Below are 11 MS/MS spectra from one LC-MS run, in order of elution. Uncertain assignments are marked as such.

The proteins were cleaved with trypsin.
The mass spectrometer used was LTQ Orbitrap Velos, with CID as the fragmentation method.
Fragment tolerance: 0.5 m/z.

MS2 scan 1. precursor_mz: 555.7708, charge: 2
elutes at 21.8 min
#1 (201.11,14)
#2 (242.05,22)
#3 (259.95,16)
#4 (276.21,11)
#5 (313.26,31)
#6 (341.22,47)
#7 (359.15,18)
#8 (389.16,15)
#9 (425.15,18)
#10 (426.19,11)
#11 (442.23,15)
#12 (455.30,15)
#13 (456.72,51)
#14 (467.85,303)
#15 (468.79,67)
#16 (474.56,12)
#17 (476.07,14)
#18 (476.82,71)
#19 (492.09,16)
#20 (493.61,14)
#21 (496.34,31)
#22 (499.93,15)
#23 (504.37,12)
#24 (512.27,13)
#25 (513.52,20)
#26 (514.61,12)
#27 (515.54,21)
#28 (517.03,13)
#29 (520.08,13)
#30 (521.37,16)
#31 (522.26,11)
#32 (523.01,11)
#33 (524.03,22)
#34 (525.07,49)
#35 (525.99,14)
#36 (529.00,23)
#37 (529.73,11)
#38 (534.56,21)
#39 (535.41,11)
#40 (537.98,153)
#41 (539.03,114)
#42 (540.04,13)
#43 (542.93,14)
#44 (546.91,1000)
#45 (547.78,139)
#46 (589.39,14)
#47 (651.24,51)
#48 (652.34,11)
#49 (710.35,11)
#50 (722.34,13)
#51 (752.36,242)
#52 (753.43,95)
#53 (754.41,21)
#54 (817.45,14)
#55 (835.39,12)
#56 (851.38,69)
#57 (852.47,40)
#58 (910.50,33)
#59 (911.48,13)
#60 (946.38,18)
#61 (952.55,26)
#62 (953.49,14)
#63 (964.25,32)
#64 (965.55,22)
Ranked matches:
1. TGTVTM(ox)DIEK [0.99]
Error: -0.4 ppm
Peak assignments:
b3-H2O+: 242.05
b4-H2O+: 341.22
y8-H2O++: 467.85
y8++: 476.82
y9-H2O++: 496.34
p-H2O++: 546.91
y5+: 651.24
y5+ isotope: 652.34
y6+: 752.36
y6+ isotope: 753.43
y7+: 851.38
y7+ isotope: 852.47
y8+: 952.55
y8+ isotope: 953.49
b9+: 964.25

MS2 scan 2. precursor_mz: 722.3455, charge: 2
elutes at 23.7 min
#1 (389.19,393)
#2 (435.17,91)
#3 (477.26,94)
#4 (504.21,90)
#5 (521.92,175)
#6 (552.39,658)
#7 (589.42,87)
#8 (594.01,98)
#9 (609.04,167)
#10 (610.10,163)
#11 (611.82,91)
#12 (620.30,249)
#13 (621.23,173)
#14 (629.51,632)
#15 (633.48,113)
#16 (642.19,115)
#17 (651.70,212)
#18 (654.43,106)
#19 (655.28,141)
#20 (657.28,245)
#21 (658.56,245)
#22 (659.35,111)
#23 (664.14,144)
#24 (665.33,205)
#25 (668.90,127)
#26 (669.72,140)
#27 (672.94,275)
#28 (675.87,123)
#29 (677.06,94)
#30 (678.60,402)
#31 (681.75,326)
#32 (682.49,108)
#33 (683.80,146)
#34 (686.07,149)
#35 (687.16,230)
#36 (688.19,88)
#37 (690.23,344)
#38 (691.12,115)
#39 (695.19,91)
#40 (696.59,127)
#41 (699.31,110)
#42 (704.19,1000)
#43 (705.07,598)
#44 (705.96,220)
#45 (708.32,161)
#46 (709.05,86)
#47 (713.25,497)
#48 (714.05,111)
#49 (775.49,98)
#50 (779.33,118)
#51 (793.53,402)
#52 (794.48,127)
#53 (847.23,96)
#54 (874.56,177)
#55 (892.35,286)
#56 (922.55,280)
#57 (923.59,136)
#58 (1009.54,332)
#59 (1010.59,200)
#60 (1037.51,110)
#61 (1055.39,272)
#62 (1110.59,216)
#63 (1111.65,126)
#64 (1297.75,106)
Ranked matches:
1. VSM(ox)TSEQIYGNAK [0.99]
Error: +3.7 ppm
Peak assignments:
y4+: 389.19
b4+: 435.17
b5-H2O+: 504.21
y5+: 552.39
y11++: 629.51
y6+: 665.33
y12++: 672.94
p-H2O++: 713.25
b7+: 779.33
y7+: 793.53
y7+ isotope: 794.48
b8+: 892.35
y8+: 922.55
y8+ isotope: 923.59
y9+: 1009.54
y9+ isotope: 1010.59
b9-H2O+: 1037.51
b9+: 1055.39
y10+: 1110.59
y10+ isotope: 1111.65
b12+: 1297.75

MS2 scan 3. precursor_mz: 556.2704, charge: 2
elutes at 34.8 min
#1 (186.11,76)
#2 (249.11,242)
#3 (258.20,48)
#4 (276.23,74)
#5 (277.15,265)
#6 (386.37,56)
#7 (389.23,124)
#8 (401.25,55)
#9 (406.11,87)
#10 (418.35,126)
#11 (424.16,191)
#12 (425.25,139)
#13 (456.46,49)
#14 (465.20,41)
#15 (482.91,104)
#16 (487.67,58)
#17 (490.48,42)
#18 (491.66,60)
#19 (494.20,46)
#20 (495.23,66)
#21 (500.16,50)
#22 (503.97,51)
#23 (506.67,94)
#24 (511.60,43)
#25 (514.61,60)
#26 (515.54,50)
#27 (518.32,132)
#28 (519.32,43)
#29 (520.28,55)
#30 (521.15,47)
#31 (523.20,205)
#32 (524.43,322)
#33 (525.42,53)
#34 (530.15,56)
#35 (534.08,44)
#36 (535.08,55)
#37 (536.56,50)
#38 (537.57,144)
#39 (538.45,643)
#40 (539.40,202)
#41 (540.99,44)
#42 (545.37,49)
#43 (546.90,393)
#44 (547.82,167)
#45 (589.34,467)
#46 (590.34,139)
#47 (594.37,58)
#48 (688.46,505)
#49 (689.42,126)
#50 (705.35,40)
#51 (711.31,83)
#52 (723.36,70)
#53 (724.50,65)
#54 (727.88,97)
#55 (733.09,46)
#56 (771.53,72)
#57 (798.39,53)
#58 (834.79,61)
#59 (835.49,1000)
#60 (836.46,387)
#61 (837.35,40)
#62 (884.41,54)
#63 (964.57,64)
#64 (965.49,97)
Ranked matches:
1. FEM(ox)VAEIEK [0.99]
Error: -0.4 ppm
Peak assignments:
a2+: 249.11
y2-H2O+: 258.20
y2+: 276.23
b2+: 277.15
y3+: 389.23
b3-H2O+: 406.11
y7++: 418.35
b3+: 424.16
y8++: 482.91
a4+: 495.23
y4+: 518.32
y4+ isotope: 519.32
b4+: 523.20
p-H2O++: 546.90
y5+: 589.34
y5+ isotope: 590.34
b5+: 594.37
y6+: 688.46
y6+ isotope: 689.42
b6-H2O+: 705.35
b6+: 723.36
y7+: 835.49
y8+: 964.57
b8+: 965.49

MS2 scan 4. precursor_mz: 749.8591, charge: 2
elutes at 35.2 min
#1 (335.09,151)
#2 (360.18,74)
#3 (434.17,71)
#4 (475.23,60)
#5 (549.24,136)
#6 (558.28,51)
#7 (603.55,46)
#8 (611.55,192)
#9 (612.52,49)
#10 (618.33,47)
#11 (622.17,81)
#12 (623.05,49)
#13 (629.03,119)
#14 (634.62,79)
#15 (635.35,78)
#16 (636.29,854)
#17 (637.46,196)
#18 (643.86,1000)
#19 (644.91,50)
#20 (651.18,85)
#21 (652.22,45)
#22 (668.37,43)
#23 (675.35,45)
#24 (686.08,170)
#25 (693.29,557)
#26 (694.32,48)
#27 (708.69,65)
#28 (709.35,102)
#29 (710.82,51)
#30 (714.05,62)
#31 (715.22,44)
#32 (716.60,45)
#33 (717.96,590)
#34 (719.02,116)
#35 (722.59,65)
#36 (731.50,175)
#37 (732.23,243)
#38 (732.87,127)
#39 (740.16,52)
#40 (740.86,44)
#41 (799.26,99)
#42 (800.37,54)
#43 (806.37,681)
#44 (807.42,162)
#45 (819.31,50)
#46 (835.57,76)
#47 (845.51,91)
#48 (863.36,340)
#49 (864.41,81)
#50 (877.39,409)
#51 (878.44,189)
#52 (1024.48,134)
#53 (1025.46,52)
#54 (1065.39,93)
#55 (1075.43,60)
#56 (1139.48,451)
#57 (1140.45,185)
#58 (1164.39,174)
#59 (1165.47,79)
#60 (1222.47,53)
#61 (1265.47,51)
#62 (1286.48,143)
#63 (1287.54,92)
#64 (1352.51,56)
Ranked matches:
1. IVM(ox)DM(ox)AGISDVTSK [0.99]
Error: -1.2 ppm
Peak assignments:
y3+: 335.09
b3+: 360.18
y4+: 434.17
b4+: 475.23
y5+: 549.24
y6-H2O+: 618.33
b5+: 622.17
y6+: 636.29
y6+ isotope: 637.46
y12++: 643.86
b6-H2O+: 675.35
b6+: 693.29
b6+ isotope: 694.32
b7-H2O+: 732.23
p-H2O++: 740.86
y8+: 806.37
y8+ isotope: 807.42
b8+: 863.36
b8+ isotope: 864.41
y9+: 877.39
y9+ isotope: 878.44
y10+: 1024.48
y10+ isotope: 1025.46
b10+: 1065.39
y11+: 1139.48
y11+ isotope: 1140.45
b11+: 1164.39
b11+ isotope: 1165.47
b12+: 1265.47
y12+: 1286.48
y12+ isotope: 1287.54
b13+: 1352.51

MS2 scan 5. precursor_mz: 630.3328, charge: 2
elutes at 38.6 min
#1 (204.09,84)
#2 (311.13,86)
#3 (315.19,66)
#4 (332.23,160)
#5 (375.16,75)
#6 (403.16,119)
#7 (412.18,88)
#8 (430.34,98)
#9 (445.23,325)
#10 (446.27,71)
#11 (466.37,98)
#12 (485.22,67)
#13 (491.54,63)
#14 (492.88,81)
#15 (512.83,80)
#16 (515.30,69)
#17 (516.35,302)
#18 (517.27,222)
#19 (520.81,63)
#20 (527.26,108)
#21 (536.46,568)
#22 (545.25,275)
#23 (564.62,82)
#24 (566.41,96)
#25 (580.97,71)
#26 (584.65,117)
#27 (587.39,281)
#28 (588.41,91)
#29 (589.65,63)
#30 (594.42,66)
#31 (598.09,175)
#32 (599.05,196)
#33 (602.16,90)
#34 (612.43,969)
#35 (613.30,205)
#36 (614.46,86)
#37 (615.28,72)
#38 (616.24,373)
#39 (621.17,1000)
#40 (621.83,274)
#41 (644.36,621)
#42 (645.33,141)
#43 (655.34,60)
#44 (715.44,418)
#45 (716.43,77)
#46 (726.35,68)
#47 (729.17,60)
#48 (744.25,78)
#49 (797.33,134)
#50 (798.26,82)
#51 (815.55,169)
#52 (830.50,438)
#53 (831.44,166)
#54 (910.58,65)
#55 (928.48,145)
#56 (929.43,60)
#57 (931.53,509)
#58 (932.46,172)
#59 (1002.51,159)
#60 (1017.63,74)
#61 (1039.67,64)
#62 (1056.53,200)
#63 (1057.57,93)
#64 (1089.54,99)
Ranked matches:
1. GLSATDAGAALQGK [0.99]
Error: -0.5 ppm
Peak assignments:
y2+: 204.09
b4-H2O+: 311.13
y3-NH3+: 315.19
y3+: 332.23
b5-H2O+: 412.18
b5+: 430.34
y4+: 445.23
y4+ isotope: 446.27
y10++: 466.37
y11-H2O++: 492.88
y5+: 516.35
b6-H2O+: 527.26
y12-H2O++: 536.46
b6+: 545.25
y6+: 587.39
y6+ isotope: 588.41
b7+: 616.24
p-H2O++: 621.17
y7+: 644.36
y7+ isotope: 645.33
b8-H2O+: 655.34
y8+: 715.44
b9-H2O+: 726.35
b9+: 744.25
b10-H2O+: 797.33
b10-H2O+ isotope: 798.26
b10+: 815.55
y9+: 830.50
y9+ isotope: 831.44
b11-H2O+: 910.58
b11+: 928.48
b11+ isotope: 929.43
y10+: 931.53
y10+ isotope: 932.46
y11+: 1002.51
b12+: 1056.53
b12+ isotope: 1057.57
y12+: 1089.54

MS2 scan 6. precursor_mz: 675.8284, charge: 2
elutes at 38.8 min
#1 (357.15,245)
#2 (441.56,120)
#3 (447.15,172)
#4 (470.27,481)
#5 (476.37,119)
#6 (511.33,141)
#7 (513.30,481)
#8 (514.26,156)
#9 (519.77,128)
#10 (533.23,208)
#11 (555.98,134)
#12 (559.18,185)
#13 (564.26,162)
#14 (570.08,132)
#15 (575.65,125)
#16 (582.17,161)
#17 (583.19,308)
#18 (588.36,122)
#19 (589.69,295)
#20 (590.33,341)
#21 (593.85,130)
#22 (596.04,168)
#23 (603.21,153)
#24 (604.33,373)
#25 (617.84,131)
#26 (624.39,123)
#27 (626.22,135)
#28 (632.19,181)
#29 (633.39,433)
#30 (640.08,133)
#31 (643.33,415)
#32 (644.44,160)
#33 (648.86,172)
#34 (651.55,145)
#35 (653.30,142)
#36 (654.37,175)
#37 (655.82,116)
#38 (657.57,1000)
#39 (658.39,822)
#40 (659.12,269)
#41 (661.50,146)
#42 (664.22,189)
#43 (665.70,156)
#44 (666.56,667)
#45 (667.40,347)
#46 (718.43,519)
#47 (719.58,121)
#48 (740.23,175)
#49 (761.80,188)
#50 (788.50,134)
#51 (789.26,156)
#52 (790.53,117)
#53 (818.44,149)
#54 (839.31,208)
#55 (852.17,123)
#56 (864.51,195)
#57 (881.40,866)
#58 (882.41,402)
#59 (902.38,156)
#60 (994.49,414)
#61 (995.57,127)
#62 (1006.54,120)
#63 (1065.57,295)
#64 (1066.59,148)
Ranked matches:
1. GDIALYNAEQEK [0.99]
Error: -3.0 ppm
Peak assignments:
b4+: 357.15
b5+: 470.27
y4+: 533.23
y5+: 604.33
b6+: 633.39
p-H2O++: 666.56
y6+: 718.43
y6+ isotope: 719.58
b8+: 818.44
y7+: 881.40
y7+ isotope: 882.41
y8+: 994.49
y8+ isotope: 995.57
y9+: 1065.57
y9+ isotope: 1066.59

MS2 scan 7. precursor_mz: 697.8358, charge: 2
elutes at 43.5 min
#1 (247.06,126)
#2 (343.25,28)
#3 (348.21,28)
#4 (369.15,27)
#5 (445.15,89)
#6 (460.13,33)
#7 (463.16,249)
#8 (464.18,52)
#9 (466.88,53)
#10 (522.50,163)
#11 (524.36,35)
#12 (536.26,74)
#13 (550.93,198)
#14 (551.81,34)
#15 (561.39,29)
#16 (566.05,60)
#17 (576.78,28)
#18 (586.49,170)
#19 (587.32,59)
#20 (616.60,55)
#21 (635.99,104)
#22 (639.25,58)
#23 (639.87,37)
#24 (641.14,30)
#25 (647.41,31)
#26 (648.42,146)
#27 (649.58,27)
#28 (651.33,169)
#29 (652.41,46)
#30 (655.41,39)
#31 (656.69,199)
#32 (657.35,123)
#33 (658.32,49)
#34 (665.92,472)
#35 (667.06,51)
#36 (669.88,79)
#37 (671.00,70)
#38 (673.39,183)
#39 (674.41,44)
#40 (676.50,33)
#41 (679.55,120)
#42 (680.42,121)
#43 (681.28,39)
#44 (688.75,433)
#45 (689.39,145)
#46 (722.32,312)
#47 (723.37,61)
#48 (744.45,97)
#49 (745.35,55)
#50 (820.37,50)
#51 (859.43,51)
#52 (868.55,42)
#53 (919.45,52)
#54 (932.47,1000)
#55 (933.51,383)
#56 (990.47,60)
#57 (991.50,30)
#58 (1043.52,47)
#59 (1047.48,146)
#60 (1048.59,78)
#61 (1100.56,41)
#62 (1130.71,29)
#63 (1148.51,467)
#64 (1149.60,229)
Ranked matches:
1. (ac)-SMSDPIADFLTR [0.90]
Error: +1.6 ppm
Peak assignments:
b3+: 348.21
b4-H2O+: 445.15
b4+: 463.16
b4+ isotope: 464.18
y8++: 466.88
y9++: 524.36
y4+: 536.26
y5+: 651.33
y5+ isotope: 652.41
b6-H2O+: 655.41
b6+: 673.39
b6+ isotope: 674.41
p-H2O++: 688.75
y6+: 722.32
y6+ isotope: 723.37
b7+: 744.45
b7+ isotope: 745.35
b8+: 859.43
y8+: 932.47
y8+ isotope: 933.51
y9+: 1047.48
y9+ isotope: 1048.59

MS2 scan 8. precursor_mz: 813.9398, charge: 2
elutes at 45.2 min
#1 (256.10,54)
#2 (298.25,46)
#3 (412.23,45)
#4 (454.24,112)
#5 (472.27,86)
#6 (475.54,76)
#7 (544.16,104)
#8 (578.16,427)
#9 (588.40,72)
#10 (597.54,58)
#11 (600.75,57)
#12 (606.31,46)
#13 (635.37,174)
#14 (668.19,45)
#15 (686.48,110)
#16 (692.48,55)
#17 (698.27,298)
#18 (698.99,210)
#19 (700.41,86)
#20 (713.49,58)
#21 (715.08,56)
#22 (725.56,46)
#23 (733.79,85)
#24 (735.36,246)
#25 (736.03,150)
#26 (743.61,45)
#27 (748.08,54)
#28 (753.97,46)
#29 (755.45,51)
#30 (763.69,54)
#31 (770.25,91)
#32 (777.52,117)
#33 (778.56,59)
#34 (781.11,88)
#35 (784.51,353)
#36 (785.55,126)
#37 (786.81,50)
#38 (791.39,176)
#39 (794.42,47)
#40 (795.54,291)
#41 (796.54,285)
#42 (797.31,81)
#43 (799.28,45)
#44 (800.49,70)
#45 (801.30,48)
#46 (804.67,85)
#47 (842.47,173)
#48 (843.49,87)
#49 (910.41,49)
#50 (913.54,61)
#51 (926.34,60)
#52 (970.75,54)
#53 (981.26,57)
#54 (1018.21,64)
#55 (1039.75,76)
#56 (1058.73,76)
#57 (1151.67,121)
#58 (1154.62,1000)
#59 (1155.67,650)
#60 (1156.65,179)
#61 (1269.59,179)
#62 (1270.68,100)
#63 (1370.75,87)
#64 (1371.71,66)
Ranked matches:
1. GVVTDPSGEPVIGATVK isolated at M+1 [0.90]
Peak assignments:
b3+: 256.10
b5-H2O+: 454.24
b5+: 472.27
y12++: 578.16
y6+: 588.40
y13++: 635.37
b8+: 713.49
y15++: 735.36
y8+: 784.51
y8+ isotope: 785.55
p-H2O++: 804.67
b9+: 842.47
b9+ isotope: 843.49
y9+: 913.54
y11-H2O+: 1039.75
b12+: 1151.67
y12+: 1154.62
y12+ isotope: 1155.67
y13+: 1269.59
y13+ isotope: 1270.68
y14+: 1370.75
y14+ isotope: 1371.71

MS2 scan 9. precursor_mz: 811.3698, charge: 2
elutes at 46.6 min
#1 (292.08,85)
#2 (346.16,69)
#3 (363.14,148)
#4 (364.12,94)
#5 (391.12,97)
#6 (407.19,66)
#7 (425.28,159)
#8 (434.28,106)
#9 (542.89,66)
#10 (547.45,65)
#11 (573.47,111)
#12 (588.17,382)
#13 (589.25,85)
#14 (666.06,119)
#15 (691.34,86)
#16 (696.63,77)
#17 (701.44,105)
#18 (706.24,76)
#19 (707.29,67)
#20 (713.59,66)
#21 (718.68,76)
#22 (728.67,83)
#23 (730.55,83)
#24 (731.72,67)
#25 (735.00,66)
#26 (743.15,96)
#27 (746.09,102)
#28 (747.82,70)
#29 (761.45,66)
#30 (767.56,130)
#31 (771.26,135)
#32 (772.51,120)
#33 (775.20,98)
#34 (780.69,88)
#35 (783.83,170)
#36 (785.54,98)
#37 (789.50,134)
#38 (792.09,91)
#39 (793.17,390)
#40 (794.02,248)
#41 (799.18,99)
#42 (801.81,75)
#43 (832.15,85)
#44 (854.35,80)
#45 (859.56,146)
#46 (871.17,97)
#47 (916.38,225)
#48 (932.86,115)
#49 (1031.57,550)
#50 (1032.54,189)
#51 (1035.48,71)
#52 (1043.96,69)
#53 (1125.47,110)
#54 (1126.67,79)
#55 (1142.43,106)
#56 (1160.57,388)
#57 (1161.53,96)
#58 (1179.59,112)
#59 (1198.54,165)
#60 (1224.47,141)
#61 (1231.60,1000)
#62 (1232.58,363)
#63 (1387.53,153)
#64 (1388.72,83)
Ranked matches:
1. YAGVAEDGSALYYDK [0.99]
Error: -3.5 ppm
Peak assignments:
b3+: 292.08
a4+: 363.14
b4+: 391.12
y3-H2O+: 407.19
y3+: 425.28
a5+: 434.28
b6-H2O+: 573.47
y4+: 588.17
y4+ isotope: 589.25
y12++: 666.06
y5+: 701.44
b7+: 706.24
y7+: 859.56
y8+: 916.38
y9+: 1031.57
y9+ isotope: 1032.54
y10+: 1160.57
y10+ isotope: 1161.53
b12-H2O+: 1179.59
y11+: 1231.60
y11+ isotope: 1232.58
y13+: 1387.53
y13+ isotope: 1388.72

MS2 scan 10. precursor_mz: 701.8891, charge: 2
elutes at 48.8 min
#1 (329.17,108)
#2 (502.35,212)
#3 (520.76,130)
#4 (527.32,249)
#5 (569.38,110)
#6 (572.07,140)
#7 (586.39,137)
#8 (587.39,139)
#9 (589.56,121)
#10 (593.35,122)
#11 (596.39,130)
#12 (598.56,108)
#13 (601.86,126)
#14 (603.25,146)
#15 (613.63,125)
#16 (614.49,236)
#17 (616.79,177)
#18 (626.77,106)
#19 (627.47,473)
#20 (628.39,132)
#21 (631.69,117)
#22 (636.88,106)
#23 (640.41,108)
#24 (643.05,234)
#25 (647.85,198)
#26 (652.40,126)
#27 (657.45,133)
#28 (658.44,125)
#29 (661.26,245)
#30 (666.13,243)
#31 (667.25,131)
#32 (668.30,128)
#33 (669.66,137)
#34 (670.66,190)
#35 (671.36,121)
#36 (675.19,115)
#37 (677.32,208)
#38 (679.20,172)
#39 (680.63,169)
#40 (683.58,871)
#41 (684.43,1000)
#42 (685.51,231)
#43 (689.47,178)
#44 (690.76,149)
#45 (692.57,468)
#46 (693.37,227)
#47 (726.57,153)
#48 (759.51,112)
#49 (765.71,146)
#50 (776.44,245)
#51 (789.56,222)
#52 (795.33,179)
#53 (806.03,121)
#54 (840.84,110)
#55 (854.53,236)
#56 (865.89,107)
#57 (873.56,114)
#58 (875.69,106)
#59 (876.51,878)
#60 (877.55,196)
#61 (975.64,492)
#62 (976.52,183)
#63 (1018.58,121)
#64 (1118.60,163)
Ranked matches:
1. AEKEEAMRVVLK [0.70]
Peak assignments:
b3+: 329.17
b5-H2O+: 569.38
b5+: 587.39
y5-H2O+: 596.39
y10++: 601.86
y5+: 614.49
p-H2O++: 692.57

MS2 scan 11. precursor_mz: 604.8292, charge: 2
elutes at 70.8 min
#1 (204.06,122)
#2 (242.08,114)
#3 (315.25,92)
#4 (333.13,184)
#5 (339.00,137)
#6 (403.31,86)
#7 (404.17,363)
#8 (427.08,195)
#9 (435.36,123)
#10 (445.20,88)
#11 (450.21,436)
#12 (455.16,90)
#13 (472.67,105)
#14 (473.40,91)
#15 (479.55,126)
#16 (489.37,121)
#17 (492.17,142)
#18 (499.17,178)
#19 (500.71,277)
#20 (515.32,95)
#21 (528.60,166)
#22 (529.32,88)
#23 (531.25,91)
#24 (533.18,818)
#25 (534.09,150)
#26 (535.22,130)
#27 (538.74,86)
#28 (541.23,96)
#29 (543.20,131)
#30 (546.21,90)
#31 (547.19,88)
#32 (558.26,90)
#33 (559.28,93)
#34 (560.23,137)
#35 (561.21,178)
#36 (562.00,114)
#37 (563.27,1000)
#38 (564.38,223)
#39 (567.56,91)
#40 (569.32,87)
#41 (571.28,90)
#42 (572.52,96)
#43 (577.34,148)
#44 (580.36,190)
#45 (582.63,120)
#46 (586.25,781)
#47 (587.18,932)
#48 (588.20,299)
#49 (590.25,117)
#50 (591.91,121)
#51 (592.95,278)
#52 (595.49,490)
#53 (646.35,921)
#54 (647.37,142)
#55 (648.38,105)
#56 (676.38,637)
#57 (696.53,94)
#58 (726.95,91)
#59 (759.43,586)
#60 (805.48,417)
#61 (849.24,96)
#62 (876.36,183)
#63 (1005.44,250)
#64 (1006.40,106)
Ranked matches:
1. (pyro)-QPLQLLEAEGK [0.99]
Error: -0.8 ppm
Peak assignments:
y2+: 204.06
y3+: 333.13
y4+: 404.17
b4+: 450.21
y9++: 500.71
y5+: 533.18
y5+ isotope: 534.09
b5-NH3+: 546.21
b5+: 563.27
b5+ isotope: 564.38
p-H2O++: 595.49
y6+: 646.35
y6+ isotope: 647.37
b6+: 676.38
y7+: 759.43
b7+: 805.48
b8+: 876.36
b9+: 1005.44
b9+ isotope: 1006.40